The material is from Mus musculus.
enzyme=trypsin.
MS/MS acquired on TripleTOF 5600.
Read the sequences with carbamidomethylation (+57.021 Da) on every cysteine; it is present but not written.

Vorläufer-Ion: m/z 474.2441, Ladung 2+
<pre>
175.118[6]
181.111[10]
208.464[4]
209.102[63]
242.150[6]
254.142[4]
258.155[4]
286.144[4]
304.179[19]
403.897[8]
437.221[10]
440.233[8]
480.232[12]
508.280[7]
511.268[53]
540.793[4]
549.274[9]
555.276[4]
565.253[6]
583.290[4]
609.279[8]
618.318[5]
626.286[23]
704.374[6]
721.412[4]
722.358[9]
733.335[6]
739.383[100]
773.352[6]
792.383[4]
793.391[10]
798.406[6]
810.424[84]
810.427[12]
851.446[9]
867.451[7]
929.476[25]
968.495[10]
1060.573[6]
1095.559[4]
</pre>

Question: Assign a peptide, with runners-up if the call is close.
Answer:
- HALDAHQR (confident, 99%)

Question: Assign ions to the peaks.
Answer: 175.118 is y_1; 181.111 is a_2; 209.102 is b_2; 304.179 is b_3-H2O; 437.221 is b_4; 440.233 is y_3; 511.268 is y_4; 609.279 is y_5-NH3; 722.358 is y_6-NH3; 739.383 is y_6; 793.391 is y_7-NH3; 810.424 is y_7

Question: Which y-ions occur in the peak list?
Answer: y1, y3, y4, y6 and y7.

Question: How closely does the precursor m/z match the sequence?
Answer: Using the theoretical m/z of 474.2439, one obtains an error of +0.4 ppm.